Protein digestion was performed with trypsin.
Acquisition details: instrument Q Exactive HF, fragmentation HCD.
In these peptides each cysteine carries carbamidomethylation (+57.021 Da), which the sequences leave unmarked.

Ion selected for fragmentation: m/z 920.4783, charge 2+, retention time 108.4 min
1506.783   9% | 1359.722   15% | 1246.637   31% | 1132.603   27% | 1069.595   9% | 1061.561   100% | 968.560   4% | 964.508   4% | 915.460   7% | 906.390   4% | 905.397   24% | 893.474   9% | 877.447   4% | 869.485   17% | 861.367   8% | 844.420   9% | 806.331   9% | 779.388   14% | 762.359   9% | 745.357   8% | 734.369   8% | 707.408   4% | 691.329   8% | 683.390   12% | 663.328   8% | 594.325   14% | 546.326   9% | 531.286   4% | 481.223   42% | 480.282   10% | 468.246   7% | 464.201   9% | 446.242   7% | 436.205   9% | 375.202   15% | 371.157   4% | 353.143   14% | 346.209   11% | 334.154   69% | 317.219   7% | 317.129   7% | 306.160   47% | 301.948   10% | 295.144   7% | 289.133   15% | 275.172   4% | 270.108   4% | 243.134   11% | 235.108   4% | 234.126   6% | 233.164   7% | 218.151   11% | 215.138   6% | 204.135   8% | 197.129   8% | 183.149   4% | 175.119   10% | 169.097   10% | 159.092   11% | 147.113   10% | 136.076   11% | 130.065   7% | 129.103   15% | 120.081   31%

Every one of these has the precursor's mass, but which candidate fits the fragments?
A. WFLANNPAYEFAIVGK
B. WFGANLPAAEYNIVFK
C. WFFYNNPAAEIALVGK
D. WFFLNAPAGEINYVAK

The answer is D.

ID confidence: firm
Fragment ions: 120.081 [imm(F)], 129.103 [y_1-H2O], 136.076 [imm(Y)], 147.113 [y_1], 159.092 [imm(W)], 169.097 [int AP], 215.138 [int EI-CO], 218.151 [y_2], 243.134 [int EI], 295.144 [int FF], 306.160 [a_2], 317.219 [y_3], 334.154 [b_2], 375.202 [int FLN], 446.242 [int FLNA], 468.246 [int PAGEI], 480.282 [y_4], 481.223 [b_3], 531.286 [y_10²⁺], 594.325 [y_5], 691.329 [b_5-NH3], 707.408 [y_6], 762.359 [b_6-NH3], 779.388 [b_6], 893.474 [y_8], 964.508 [y_9], 1061.561 [y_10], 1132.603 [y_11], 1246.637 [b_11], 1359.722 [y_13], 1506.783 [y_14]